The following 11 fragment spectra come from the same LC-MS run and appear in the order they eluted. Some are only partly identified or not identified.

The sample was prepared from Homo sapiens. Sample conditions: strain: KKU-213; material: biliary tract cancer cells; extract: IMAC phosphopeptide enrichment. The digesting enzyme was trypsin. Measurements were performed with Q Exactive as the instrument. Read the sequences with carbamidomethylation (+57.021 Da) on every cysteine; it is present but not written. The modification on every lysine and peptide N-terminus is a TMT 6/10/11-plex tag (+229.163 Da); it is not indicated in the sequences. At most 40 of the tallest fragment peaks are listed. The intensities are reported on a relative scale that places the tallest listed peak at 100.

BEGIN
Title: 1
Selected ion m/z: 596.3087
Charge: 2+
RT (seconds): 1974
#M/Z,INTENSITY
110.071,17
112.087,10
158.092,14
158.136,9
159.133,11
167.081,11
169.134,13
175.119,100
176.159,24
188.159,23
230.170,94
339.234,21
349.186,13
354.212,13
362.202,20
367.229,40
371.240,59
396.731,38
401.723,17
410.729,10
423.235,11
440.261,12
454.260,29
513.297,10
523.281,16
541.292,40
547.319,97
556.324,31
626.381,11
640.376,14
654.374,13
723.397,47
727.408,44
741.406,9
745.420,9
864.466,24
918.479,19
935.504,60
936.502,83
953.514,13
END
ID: HSSIS(+79.97)PVR
Conf.: very high, 99%
Calculated monoisotopic mass: 1190.6012 Da | Source protein: Cyclin-dependent kinase 12 (CDK12, Q9NYV4) | Organism: Homo sapiens
Fragment annotation: 110.071 -> immonium H, 112.087 -> immonium R-NH3, 158.092 -> y1-NH3, 175.119 -> y1, 230.170 -> tag ion, 339.234 -> a1, 354.212 -> y3-NH3, 362.202 -> b5-H3PO4²⁺, 367.229 -> b1, 371.240 -> y3, 410.729 -> b6-H3PO4²⁺, 440.261 -> y4-H3PO4, 454.260 -> b2, 513.297 -> a3, 523.281 -> b3-H2O, 541.292 -> b3, 547.319 -> parent-H3PO4²⁺, 626.381 -> a4, 640.376 -> y6-H3PO4, 654.374 -> b4, 723.397 -> b5-H3PO4, 727.408 -> y7-H3PO4

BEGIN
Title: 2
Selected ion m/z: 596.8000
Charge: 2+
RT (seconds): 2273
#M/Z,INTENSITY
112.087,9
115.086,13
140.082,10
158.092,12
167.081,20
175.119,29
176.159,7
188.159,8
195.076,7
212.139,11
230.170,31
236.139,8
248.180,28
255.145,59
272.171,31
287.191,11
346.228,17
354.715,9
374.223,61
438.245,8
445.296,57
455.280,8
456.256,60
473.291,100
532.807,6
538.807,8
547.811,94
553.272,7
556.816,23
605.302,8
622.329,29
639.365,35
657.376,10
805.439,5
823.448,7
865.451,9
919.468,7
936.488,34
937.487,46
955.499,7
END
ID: GSVPS(+79.97)PSPR
Conf.: moderate, 80%
Not ruled out: GSVPSPS(+79.97)PR - very low, 20%
Source protein: Mediator of RNA polymerase II transcription subunit 26 (MED26, O95402) | Organism: Homo sapiens
Fragment annotation (best match): 112.087 -> immonium R-NH3, 158.092 -> y1-NH3, 175.119 -> y1, 230.170 -> tag ion, 255.145 -> y2-NH3, 272.171 -> y2, 287.191 -> b1, 346.228 -> a2, 374.223 -> b2, 438.245 -> y4-H2O, 445.296 -> a3, 455.280 -> b3-H2O, 456.256 -> y4, 473.291 -> b3, 547.811 -> parent-H3PO4²⁺, 622.329 -> y6-H3PO4, 639.365 -> b5-H3PO4, 823.448 -> b7-H3PO4

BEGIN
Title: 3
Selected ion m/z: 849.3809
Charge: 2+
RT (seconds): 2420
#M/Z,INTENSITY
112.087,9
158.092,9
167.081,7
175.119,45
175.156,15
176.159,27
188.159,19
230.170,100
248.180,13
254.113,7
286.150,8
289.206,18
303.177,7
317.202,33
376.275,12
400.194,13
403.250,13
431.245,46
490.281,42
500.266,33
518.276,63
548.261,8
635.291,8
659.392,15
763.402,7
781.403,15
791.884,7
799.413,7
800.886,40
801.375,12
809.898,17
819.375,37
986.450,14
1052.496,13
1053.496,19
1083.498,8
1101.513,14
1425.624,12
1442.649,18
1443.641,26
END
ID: SNSPPS(+79.97)PSSMNQR
Conf.: high, 90%
Not ruled out: SNSPPSPS(+79.97)SMNQR - very low, 5%
Calculated monoisotopic mass: 1696.7443 Da | Source protein: Interferon regulatory factor 2-binding protein 2 (IRF2BP2, Q7Z5L9) | Organism: Homo sapiens
Fragment annotation (best match): 112.087 -> immonium R-NH3, 158.092 -> y1-NH3, 175.119 -> y1, 230.170 -> tag ion, 286.150 -> y2-NH3, 289.206 -> a1, 303.177 -> y2, 317.202 -> b1, 400.194 -> y3-NH3, 403.250 -> a2, 431.245 -> b2, 490.281 -> a3, 500.266 -> b3-H2O, 518.276 -> b3, 548.261 -> y4, 635.291 -> y5, 781.403 -> b6-H3PO4, 819.375 -> y7

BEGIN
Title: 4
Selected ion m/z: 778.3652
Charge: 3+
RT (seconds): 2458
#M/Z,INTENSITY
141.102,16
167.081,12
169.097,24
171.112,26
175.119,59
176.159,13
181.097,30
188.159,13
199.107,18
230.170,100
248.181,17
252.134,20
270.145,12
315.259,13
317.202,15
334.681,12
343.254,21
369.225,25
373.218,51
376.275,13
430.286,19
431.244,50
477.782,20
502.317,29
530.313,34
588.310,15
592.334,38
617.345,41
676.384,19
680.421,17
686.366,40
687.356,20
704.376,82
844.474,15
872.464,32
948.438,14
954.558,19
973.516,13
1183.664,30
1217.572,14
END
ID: SNVSSPATPTASSSSSTT(+79.97)PTR isolated at M+1
Conf.: very low, 35%
Not ruled out: SNVSSPATPTASS(+79.97)SSSTTPTR isolated at M+1 - very low, 10%; SNVSSPATPTASSSS(+79.97)STTPTR isolated at M+1 - very low, 10%; SNVSSPATPTASSS(+79.97)SSTTPTR isolated at M+1 - very low, 10%
Fragment annotation (best match): 141.102 -> int PA-CO, 169.097 -> int PA, 171.112 -> int TP-CO, 175.119 -> y1, 181.097 -> int TP-H2O, 199.107 -> int TP, 230.170 -> tag ion, 252.134 -> int PAT-H2O, 270.145 -> int PAT, 317.202 -> b1, 373.218 -> y3, 431.244 -> b2, 502.317 -> a3, 530.313 -> b3, 617.345 -> b4, 676.384 -> a5, 686.366 -> b5-H2O, 687.356 -> b5-NH3, 704.376 -> b5, 844.474 -> a7, 872.464 -> b7, 973.516 -> b8

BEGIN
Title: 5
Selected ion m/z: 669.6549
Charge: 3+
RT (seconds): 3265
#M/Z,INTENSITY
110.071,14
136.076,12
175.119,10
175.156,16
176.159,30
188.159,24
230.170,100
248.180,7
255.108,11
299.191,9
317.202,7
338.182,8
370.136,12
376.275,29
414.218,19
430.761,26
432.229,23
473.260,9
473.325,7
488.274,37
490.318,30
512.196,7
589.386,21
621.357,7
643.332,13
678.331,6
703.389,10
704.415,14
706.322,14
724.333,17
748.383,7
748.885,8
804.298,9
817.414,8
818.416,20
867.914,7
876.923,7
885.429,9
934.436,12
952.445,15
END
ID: S(+79.97)DYEIDDRDVNK
Conf.: very high, 99%
Calculated monoisotopic mass: 2005.9400 Da | Source protein: La-related protein 1 (LARP1, Q6PKG0) | Organism: Homo sapiens
Fragment annotation: 136.076 -> immonium Y, 230.170 -> tag ion, 376.275 -> y1, 414.218 -> b2-H3PO4, 430.761 -> y5²⁺, 488.274 -> y6²⁺, 490.318 -> y2, 512.196 -> b2, 589.386 -> y3, 704.415 -> y4, 706.322 -> b4-H3PO4, 748.383 -> y10²⁺, 748.885 -> y10²⁺ M+1, 804.298 -> b4, 934.436 -> b6-H3PO4

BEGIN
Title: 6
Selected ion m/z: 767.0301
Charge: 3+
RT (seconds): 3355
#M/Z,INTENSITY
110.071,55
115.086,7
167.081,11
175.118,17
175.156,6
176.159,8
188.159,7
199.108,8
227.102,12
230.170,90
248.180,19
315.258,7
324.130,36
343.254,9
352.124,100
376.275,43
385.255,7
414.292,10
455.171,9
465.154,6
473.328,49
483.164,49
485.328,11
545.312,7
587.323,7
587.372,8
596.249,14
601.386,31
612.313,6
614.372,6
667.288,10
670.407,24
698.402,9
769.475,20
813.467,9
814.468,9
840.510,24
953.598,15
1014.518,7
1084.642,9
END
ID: IAAES(+79.97)SENVDCPENPK isolated at M+1
Conf.: low, 60%
Not ruled out: IAAESS(+79.97)ENVDCPENPK isolated at M+1 - very low, 25%; IAAES(+79.97)SEN(+0.98)VDCPENPK - very low, 5%
Source protein: Leucine-rich repeat flightless-interacting protein 1 (LRRFIP1, Q32MZ4) | Organism: Homo sapiens
Fragment annotation (best match): 230.170 -> tag ion, 315.258 -> a1, 343.254 -> b1, 376.275 -> y1, 414.292 -> b2, 473.328 -> y2, 485.328 -> b3, 587.372 -> y3, 614.372 -> b4, 698.402 -> y4-H2O, 813.467 -> y5, 814.468 -> y5 M+1

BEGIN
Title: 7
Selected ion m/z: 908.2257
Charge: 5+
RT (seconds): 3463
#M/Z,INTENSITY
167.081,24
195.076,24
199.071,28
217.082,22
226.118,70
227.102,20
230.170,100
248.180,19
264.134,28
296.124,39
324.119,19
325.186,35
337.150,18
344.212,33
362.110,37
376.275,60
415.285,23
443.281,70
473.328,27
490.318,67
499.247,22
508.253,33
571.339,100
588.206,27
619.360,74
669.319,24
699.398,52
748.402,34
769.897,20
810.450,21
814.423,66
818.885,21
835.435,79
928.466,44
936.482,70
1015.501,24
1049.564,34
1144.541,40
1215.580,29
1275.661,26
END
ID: NVQQDNSEAGTQPQVQTDAQQTSQSPPS(+79.97)PELTSEENK isolated at M+1
Conf.: moderate, 70%
Fragment annotation: 199.071 -> int SE-H2O, 217.082 -> int SE, 226.118 -> int QP, 227.102 -> int PE, 230.170 -> tag ion, 325.186 -> int PQV, 344.212 -> b1, 362.110 -> int PPS(+79.97), 376.275 -> y1, 415.285 -> a2, 443.281 -> b2, 490.318 -> y2, 571.339 -> b3, 588.206 -> int PPS(+79.97)PE, 619.360 -> y3, 669.319 -> int PQVQTD, 699.398 -> b4, 748.402 -> y4, 769.897 -> y12-H3PO4²⁺, 814.423 -> b5, 818.885 -> y12²⁺, 835.435 -> y5, 928.466 -> b6, 936.482 -> y6, 1015.501 -> b7, 1049.564 -> y7, 1144.541 -> b8, 1215.580 -> b9, 1275.661 -> y9

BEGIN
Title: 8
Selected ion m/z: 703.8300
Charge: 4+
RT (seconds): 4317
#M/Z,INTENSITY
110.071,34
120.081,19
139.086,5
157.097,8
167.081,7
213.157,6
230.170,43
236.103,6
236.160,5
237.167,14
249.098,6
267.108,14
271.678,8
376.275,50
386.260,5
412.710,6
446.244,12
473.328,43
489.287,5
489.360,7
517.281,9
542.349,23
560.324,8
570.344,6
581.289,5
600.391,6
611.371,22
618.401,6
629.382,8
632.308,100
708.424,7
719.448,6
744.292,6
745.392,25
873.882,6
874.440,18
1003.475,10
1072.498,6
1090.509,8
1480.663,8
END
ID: SEADLEESFNEHELEPSS(+79.97)PK
Conf.: very high, 99%
Calculated monoisotopic mass: 2811.2894 Da | Source protein: PHD finger protein 6 (PHF6, Q8IWS0) | Organism: Homo sapiens
Fragment annotation: 110.071 -> immonium H, 120.081 -> immonium F, 230.170 -> tag ion, 237.167 -> y2²⁺, 249.098 -> int EH-H2O, 267.108 -> int EH, 271.678 -> y3-H3PO4²⁺, 376.275 -> y1, 412.710 -> y5²⁺, 446.244 -> b2, 473.328 -> y2, 489.287 -> a3, 517.281 -> b3, 542.349 -> y3-H3PO4, 629.382 -> y4-H3PO4, 632.308 -> b4, 745.392 -> b5, 873.882 -> b13²⁺, 874.440 -> b6, 1003.475 -> b7, 1072.498 -> b8-H2O, 1090.509 -> b8, 1480.663 -> b11

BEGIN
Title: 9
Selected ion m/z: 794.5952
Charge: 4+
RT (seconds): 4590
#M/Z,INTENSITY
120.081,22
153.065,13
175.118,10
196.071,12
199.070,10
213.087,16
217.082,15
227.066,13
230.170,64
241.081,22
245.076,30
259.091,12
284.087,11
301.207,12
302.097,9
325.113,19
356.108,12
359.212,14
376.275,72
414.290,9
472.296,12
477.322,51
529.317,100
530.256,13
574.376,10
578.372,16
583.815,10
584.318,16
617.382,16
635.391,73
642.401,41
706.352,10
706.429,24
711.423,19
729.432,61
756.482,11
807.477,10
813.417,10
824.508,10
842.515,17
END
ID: ALDISLS(+79.97)S(+79.97)GEEDEGDEEDSTAGTTK isolated at M+1
Conf.: low, 50%
Not ruled out: ALDISLS(+79.97)SGEEDEGDEEDS(+79.97)TAGTTK isolated at M+1 - very low, 25%; ALDISLSS(+79.97)GEEDEGDEEDS(+79.97)TAGTTK isolated at M+1 - very low, 20%
Source protein: pre-rRNA 2'-O-ribose RNA methyltransferase FTSJ3 (FTSJ3, Q8IY81) | Organism: Homo sapiens
Fragment annotation (best match): 217.082 -> int ED-CO, 227.066 -> int ED-H2O, 230.170 -> tag ion, 241.081 -> int EE-H2O, 245.076 -> int ED, 259.091 -> int EE, 284.087 -> int DEG-H2O, 301.207 -> b1, 302.097 -> int DEG, 376.275 -> y1, 414.290 -> b2, 477.322 -> y2, 529.317 -> b3, 578.372 -> y3, 617.382 -> y4-H2O, 635.391 -> y4, 642.401 -> b4, 706.429 -> y5, 711.423 -> b5-H2O, 729.432 -> b5, 807.477 -> y6, 824.508 -> b6-H2O, 842.515 -> b6

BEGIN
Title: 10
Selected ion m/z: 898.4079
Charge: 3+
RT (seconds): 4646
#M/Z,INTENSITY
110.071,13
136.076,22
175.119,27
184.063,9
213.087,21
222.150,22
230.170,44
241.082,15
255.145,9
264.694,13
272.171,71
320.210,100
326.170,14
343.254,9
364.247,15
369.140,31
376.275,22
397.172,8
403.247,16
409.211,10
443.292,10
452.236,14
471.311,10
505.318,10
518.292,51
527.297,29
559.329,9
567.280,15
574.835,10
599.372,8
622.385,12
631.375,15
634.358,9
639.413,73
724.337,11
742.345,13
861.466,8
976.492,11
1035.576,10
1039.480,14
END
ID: GRLT(+79.97)PSPDIIVLS(+79.97)DNEASS(+79.97)PR
Conf.: moderate, 65%
Fragment annotation: 175.119 -> y1, 213.087 -> int PD, 222.150 -> b2²⁺, 230.170 -> tag ion, 255.145 -> y2-NH3, 272.171 -> y2, 320.210 -> b4-H3PO4²⁺, 326.170 -> int PDI, 397.172 -> int PSPD, 409.211 -> b5-NH3²⁺, 443.292 -> b2, 452.236 -> b6-H2O²⁺, 518.292 -> b8-H3PO4²⁺, 567.280 -> b8²⁺, 574.835 -> b9-H3PO4²⁺, 631.375 -> b10-H3PO4²⁺, 639.413 -> b4-H3PO4, 742.345 -> y7-H3PO4, 1035.576 -> b8-H3PO4

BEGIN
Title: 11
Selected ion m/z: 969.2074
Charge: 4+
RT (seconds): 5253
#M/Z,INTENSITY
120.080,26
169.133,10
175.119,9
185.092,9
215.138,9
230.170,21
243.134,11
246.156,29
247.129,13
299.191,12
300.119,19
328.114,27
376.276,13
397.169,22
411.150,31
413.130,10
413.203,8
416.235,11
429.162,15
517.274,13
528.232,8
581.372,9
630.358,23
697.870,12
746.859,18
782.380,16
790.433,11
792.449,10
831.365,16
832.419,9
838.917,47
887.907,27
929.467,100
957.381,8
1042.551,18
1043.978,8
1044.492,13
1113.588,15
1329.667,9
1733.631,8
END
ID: S(+79.97)PGKAEAES(+79.97)DALPDDTVIESEALPSDIAAEAR isolated at M+1
Conf.: high, 90%
Calculated monoisotopic mass: 3871.8059 Da | Source protein: ATP-dependent RNA helicase DDX24 (DDX24, Q9GZR7) | Organism: Homo sapiens
Fragment annotation: 175.119 -> y1, 185.092 -> int PS, 215.138 -> int IE-CO, 230.170 -> tag ion, 243.134 -> int IE, 246.156 -> y2, 300.119 -> int PSD, 328.114 -> int PDD, 397.169 -> b1, 413.203 -> int LPSD, 429.162 -> int PDDT, 517.274 -> y5, 528.232 -> int PDDTV, 630.358 -> y6, 746.859 -> b10-H3PO4²⁺, 782.380 -> b11-H3PO4²⁺, 831.365 -> b11²⁺, 832.419 -> y8, 838.917 -> b12-H3PO4²⁺, 887.907 -> b12²⁺, 929.467 -> y9, 1042.551 -> y10, 1113.588 -> y11, 1329.667 -> y13